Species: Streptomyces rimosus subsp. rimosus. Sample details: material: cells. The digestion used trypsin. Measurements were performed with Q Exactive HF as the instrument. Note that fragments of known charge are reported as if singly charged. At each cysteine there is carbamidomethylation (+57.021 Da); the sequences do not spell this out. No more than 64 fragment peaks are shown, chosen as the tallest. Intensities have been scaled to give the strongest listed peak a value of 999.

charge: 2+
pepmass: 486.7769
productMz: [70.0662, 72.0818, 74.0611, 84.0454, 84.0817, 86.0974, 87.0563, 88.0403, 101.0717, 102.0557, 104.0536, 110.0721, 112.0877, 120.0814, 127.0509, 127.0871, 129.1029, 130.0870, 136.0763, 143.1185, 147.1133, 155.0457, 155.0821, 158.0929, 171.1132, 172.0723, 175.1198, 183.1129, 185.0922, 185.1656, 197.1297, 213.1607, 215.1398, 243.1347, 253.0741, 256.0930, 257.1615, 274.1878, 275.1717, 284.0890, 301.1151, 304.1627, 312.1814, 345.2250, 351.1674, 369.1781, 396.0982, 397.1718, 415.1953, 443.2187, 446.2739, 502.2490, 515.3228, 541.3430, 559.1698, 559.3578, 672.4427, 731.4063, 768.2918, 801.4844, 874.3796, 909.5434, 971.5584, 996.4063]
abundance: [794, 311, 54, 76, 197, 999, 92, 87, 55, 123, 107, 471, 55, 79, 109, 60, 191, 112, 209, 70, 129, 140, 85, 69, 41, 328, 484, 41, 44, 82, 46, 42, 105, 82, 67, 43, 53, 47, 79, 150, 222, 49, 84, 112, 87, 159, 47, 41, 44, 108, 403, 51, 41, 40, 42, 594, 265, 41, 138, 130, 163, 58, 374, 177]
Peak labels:
175.12,y(1)
274.19,y(2)
345.23,y(3)
446.27,y(4)
559.36,y(5)
672.44,y(6)
801.48,y(7)
172.07,b(2)
301.12,b(3)
158.09,y(1)-NH3
257.16,y(2)-NH3
541.34,y(5)-H2O
155.05,b(2)-NH3
284.09,b(3)-NH3
397.17,b(4)-NH3
143.12,internal-AV-CO
171.11,internal-AV
197.13,internal-LT-H2O
215.14,internal-LT
243.13,internal-EL
72.08,V immonium
74.06,T immonium
84.05,E-H2O immonium
86.10,L/I immonium
87.06,N immonium
102.06,E immonium
112.09,R-NH3 immonium
Best match: GNELLTAVR (99%)
Modified residues: none
Formula: C41H73N13O14
Theoretical neutral mass: 971.5400 Da
Mass error: -0.8 ppm
Bond coverage: 7 of 8
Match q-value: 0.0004
Source protein: Transcriptional regulatory protein DevR (DosR) (devR3, A0ABY3Z3P4)
Protein positions: 119-127
Residues the ladder does not order: G1-N2